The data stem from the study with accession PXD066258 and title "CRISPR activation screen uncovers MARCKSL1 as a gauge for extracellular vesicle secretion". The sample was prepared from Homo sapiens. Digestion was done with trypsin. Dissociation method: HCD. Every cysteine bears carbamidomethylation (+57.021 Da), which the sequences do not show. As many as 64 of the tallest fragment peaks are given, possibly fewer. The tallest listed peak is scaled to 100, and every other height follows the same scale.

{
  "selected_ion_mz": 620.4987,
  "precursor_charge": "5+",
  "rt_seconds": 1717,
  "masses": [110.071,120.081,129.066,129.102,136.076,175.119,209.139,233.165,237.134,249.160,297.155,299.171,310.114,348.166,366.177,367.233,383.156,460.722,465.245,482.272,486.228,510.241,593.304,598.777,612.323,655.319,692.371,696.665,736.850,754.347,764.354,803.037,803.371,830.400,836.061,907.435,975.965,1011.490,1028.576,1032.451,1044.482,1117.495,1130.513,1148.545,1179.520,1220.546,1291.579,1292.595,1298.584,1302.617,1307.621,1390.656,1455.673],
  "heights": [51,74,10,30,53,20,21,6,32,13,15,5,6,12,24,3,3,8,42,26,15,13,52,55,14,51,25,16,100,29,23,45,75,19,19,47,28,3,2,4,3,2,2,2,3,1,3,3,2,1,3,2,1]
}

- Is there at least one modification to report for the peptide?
  No modifications to list.

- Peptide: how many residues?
  Its length is 26 residues.

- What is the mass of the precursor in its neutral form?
  It comes to 3097.457 Da, via (m/z − 1.00728) × 5.

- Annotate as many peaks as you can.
  110.071 is immonium H | 120.081 is immonium F | 136.076 is immonium Y | 175.119 is y1 | 209.139 is a2 | 237.134 is b2 | 297.155 is b5 2+ | 310.114 is int GDH | 348.166 is b3-H2O | 366.177 is b3 | 460.722 is y7 2+ | 465.245 is b4 | 486.228 is b13 3+ | 593.304 is b5 | 598.777 is y9 2+ | 655.319 is y10 2+ | 692.371 is b6 | 696.665 is y17 3+ | 736.850 is y11 2+ | 764.354 is b14 2+ | 803.037 is y20 3+ | 803.371 is y20 3+ 13C | 836.061 is y21 3+ | 907.435 is y15 2+ | 975.965 is y16 2+ | 1011.490 is b9 | 1032.451 is y8-NH3 | 1130.513 is y19 2+ | 1148.545 is b10 | 1179.520 is y9-NH3 | 1292.595 is y10-NH3 | 1455.673 is y11-NH3

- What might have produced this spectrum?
  HVEVQVFGDHHGNAVYLFERDCSVQR (confident)

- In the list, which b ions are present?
  b2, b3, b4, b5, b6, b9, b10, b13 and b14.

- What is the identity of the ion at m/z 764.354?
  The peak at m/z 764.354 is b14 2+: the first 14 residues (HVEVQVFGDHHGNA), charge 2+.